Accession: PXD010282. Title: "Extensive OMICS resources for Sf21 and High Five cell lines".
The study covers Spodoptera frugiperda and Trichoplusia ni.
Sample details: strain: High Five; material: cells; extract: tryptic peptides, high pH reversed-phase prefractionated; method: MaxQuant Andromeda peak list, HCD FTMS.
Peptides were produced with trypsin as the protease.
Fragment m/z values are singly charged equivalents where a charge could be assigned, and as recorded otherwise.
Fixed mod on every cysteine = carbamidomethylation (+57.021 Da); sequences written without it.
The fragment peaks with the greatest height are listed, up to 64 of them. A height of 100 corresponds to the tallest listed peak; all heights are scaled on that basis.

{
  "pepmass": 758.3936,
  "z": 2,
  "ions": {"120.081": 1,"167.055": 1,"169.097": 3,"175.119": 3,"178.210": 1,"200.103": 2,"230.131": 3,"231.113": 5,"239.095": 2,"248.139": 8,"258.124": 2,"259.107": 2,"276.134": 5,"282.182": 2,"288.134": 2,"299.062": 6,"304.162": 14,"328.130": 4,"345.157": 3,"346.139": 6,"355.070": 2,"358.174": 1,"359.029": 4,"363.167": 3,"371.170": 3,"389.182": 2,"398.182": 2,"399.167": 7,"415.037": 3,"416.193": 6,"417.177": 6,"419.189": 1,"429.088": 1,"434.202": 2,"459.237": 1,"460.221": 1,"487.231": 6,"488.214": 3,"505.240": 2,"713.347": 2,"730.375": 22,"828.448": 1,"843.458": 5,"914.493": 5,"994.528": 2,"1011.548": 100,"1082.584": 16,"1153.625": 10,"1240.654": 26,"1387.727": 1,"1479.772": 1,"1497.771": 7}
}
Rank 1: QFSAAPALPTIDER
Assignment confidence: confident, 99%
Not ruled out: none found
Chemical formula: C67H106N18O22 | Monoisotopic mass: 1514.7729 Da | Bond coverage: 11 of 13 | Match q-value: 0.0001 | Residues whose order the peaks leave open: P9-I11
Assignments: 120.081 immonium F, 169.097 internal-AP, 175.119 y(1), 248.139 a(2), 258.124 b(2)-H2O, 259.107 b(2)-NH3, 276.134 b(2), 282.182 internal-PAL, 304.162 y(2), 345.157 b(3)-H2O, 346.139 b(3)-NH3, 363.167 b(3), 416.193 b(4)-H2O, 417.177 b(4)-NH3, 419.189 y(3), 434.202 b(4), 487.231 b(5)-H2O, 488.214 b(5)-NH3, 505.240 b(5), 713.347 y(6)-NH3, 730.375 y(6), 843.458 y(7), 914.493 y(8), 994.528 y(9)-NH3, 1011.548 y(9), 1082.584 y(10), 1153.625 y(11), 1240.654 y(12), 1387.727 y(13)